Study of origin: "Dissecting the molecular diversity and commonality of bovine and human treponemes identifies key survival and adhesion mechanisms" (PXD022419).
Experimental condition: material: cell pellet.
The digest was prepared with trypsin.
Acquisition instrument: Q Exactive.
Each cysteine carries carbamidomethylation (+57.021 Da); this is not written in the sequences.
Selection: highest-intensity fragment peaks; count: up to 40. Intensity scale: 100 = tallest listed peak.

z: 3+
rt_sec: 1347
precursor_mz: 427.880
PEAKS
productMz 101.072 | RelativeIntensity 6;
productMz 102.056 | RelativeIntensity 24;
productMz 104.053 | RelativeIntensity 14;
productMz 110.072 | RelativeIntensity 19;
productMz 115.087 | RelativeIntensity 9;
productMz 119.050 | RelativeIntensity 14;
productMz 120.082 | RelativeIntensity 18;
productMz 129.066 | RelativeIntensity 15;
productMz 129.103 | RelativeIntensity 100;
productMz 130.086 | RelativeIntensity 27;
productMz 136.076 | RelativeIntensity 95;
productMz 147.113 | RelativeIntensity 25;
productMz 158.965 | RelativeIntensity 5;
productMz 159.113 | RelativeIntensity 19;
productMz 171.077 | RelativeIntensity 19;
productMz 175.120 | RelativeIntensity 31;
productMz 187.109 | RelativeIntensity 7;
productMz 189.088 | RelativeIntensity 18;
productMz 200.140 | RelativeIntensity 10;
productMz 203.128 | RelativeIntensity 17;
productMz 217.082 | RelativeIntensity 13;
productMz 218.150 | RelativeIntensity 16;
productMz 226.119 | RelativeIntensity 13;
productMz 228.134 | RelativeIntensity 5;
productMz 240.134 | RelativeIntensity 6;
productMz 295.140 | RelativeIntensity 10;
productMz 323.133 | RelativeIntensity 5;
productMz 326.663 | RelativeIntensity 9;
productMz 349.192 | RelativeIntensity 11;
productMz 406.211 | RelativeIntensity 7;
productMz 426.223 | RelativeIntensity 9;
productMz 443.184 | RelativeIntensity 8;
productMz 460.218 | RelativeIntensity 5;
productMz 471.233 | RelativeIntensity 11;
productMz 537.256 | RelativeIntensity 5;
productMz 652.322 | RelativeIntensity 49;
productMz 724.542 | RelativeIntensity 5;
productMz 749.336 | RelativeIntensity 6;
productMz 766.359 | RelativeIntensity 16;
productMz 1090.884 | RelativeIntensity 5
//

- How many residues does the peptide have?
  Number of residues: 11.

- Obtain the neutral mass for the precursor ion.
  1280.618 Da [(m/z − 1.00728) × 3].

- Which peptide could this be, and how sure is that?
    TDSVINPENHR	confident

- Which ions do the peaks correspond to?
  y1 (175.120), y3 (426.223), y5 (652.322), y5^2 (326.663), y6 (766.359), b2 (217.082), y4-18 (537.256), y6-17 (749.336), a2 (189.088), imm. E (102.056), imm. H (110.072)

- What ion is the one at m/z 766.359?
  The peak at m/z 766.359 is y6: the last 6 residues (NPENHR), charge 1+.

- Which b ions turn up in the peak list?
  b2.